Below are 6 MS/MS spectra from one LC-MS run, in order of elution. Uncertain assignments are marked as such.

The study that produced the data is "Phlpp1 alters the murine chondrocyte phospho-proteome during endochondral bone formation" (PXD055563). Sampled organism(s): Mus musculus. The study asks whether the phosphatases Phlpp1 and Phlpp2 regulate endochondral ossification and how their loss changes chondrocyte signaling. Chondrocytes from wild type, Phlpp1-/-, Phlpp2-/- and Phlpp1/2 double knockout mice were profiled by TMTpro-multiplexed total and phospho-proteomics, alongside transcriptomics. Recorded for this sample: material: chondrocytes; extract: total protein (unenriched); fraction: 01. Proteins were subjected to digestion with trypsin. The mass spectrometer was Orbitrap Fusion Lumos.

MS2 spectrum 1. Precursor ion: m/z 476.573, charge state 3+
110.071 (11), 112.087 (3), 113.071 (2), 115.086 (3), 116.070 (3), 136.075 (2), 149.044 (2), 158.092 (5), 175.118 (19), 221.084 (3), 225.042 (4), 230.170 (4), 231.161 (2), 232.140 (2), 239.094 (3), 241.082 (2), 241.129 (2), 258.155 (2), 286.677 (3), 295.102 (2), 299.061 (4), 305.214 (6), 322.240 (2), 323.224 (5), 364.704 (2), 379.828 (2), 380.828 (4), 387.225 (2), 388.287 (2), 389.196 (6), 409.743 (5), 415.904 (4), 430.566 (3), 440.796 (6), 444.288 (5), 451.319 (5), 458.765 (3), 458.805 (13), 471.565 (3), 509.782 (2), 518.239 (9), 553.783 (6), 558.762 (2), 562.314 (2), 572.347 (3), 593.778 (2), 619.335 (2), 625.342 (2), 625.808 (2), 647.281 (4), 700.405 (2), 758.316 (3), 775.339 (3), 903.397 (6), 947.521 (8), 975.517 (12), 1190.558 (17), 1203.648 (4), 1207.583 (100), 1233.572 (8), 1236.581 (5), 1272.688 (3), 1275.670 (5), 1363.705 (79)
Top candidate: [TMTpro]-RQQEEMM[Oxidation]R
Chance of being right: 0.75
Other possibilities: [TMTpro]-RQQEEM[Oxidation]MR (prob. 0.10)
Precursor neutral mass: 1426.697 Da
Interpreted peaks (best match):
ion	m/z
imm. R-NH3	112.087
y1-NH3	158.092
y1	175.118
b1(2+)	231.161
y2-CH4SO	258.155
b2-NH3(2+)	286.677
tag ion	305.214
y3-CH4SO	389.196
y4-CH4SO	518.239
b6(2+)	553.783
b2-NH3	572.347
y5-CH4SO	647.281
b3-NH3	700.405
y6-CH4SO	775.339
y7-CH4SO	903.397
a5	947.521
b5	975.517
b7-NH3	1236.581

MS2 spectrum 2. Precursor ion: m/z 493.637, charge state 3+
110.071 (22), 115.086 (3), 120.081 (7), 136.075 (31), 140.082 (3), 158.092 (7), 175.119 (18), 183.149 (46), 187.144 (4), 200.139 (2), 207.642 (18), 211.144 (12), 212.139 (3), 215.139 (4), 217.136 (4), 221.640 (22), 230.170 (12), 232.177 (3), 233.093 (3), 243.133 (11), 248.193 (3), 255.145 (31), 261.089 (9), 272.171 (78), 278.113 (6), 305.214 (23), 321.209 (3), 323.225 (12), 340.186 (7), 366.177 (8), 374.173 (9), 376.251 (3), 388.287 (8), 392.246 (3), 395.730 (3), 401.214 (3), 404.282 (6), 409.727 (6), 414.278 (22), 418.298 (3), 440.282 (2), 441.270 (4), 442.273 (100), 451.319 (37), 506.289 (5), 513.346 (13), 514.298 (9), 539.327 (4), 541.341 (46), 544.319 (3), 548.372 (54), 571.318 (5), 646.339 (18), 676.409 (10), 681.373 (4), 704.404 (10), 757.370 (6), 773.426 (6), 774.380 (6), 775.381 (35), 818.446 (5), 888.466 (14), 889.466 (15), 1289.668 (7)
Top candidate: [TMTpro]-HVYNLPK[TMTpro]
Chance of being right: 0.99
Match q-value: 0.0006
Precursor neutral mass: 1477.889 Da
Interpreted peaks:
ion	m/z
imm. H	110.071
imm. Y	136.075
internal LP-CO	183.149
internal LP	211.144
b1(2+)	221.640
internal YN	278.113
tag ion	305.214
b4-NH3(2+)	401.214
b4(2+)	409.727
a1	414.278
b1	442.273
y1	451.319
a2	513.346
b2	541.341
y2	548.372
a3	676.409
b3	704.404
b4	818.446

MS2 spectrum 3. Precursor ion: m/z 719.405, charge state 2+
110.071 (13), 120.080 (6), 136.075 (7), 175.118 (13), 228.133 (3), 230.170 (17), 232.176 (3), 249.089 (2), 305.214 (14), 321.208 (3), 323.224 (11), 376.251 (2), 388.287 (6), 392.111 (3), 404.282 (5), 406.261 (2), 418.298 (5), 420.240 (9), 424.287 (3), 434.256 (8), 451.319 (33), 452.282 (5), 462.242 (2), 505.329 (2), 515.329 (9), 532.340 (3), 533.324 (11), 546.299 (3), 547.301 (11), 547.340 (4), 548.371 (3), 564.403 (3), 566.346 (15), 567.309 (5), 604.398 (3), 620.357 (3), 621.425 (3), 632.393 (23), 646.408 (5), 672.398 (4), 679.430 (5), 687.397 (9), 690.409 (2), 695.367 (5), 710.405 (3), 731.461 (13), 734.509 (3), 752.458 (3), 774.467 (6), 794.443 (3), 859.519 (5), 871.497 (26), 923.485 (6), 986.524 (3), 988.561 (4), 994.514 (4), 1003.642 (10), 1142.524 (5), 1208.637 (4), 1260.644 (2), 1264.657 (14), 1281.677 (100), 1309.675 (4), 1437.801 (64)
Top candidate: [TMTpro]-FDGAVEAVAVR
Chance of being right: 0.99
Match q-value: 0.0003
Precursor neutral mass: 1436.795 Da
Interpreted peaks:
ion	m/z
imm. F	120.080
y1	175.118
tag ion	305.214
a1	424.287
b1	452.282
y5	515.329
b2	567.309
b4	695.367
p-H2O(2+)	710.405
y9	871.497
b6	923.485
y10	986.524
b7	994.514
p	1437.801

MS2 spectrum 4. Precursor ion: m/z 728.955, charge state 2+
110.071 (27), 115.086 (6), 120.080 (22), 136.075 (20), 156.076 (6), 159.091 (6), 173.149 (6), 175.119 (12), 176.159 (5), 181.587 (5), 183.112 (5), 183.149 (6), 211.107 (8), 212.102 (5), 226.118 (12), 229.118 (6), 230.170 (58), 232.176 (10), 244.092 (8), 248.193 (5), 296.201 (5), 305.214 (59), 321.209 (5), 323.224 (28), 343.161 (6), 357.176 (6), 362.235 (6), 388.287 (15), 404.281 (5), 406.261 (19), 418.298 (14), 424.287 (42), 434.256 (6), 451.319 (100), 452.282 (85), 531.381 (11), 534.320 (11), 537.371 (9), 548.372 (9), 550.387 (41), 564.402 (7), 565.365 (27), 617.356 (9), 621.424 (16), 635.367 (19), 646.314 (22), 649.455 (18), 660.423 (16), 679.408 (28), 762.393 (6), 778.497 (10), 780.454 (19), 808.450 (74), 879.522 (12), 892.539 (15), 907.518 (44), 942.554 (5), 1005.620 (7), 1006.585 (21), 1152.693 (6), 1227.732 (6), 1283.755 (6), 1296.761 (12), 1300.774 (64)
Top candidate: [TMTpro]-FINEVVK[TMTpro]
Chance of being right: 0.99
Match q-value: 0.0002
Precursor neutral mass: 1455.895 Da
Interpreted peaks:
ion	m/z
imm. F	120.080
internal EV-H2O	211.107
internal EV	229.118
internal NE	244.092
tag ion	305.214
internal NEV	343.161
internal INE	357.176
a1	424.287
y1	451.319
b1	452.282
a2	537.371
y2	550.387
b2	565.365
y3	649.455
b3	679.408
y4	778.497
a4	780.454
b4	808.450
a5	879.522
y5	892.539
b5	907.518
y6	1005.620
b6	1006.585

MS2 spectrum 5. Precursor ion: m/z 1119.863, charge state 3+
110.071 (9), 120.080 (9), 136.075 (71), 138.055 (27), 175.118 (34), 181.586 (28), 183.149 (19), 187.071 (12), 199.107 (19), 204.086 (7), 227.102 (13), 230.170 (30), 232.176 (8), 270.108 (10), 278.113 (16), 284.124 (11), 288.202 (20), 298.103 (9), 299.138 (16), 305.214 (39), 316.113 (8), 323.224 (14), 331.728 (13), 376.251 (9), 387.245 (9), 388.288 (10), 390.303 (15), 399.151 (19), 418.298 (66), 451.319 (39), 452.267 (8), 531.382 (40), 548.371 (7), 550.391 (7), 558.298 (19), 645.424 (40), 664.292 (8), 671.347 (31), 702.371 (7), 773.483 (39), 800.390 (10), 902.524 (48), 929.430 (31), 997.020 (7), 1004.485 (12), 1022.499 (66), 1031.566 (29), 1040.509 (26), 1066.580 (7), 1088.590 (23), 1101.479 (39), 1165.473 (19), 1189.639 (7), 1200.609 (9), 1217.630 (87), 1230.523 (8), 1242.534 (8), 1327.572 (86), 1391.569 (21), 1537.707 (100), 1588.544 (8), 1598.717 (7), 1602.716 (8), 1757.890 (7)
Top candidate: [TMTpro]-LLNQEEGEYYNVPIPEGDEEGNM[Oxidation]ELR
Chance of being right: 0.90
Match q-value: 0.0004
Precursor neutral mass: 3356.567 Da
Interpreted peaks:
ion	m/z
imm. Y	136.075
y1	175.118
internal PEG	284.124
y2	288.202
internal EEG-H2O	298.103
tag ion	305.214
internal EEG	316.113
a1	390.303
internal PEGD	399.151
b1	418.298
b2	531.382
b3	645.424
y6-CH4SO	671.347
b4	773.483
y7-CH4SO	800.390
b5	902.524
y8-CH4SO	929.430
b6	1031.566
b7	1088.590
y10-CH4SO	1101.479
y10	1165.473
a8	1189.639
b8-NH3	1200.609
b8	1217.630
y11-CH4SO	1230.523
y12-CH4SO	1327.572
y12	1391.569
y14-CH4SO	1537.707

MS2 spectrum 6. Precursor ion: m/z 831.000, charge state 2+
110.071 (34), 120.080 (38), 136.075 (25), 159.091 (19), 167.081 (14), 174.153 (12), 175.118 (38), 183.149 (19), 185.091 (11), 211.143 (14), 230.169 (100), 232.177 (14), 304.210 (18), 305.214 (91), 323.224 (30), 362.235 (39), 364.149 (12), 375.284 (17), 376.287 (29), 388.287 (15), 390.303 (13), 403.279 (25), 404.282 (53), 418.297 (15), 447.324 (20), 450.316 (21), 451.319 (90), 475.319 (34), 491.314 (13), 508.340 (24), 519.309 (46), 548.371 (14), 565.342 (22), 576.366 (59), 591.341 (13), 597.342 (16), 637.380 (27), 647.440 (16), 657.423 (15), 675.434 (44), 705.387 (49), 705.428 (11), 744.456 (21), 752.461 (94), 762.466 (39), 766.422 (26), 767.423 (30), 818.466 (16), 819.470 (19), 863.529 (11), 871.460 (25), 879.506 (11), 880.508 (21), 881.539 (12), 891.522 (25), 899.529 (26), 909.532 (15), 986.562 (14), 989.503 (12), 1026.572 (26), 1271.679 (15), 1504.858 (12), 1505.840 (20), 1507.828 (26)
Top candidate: [TMTpro]-GLTVSFPFGK[TMTpro]
Chance of being right: 0.99
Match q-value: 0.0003
Precursor neutral mass: 1659.985 Da
Interpreted peaks:
ion	m/z
imm. F	120.080
tag ion	305.214
b1	362.235
a2	447.324
y1	451.319
b2	475.319
y2-NH3	491.314
y2	508.340
a3	548.371
b3	576.366
a4	647.440
b4-H2O	657.423
b4	675.434
b5-H2O	744.456
y4	752.461
b5	762.466
a6	881.539
b6-H2O	891.522
y5	899.529
b6	909.532
y6	986.562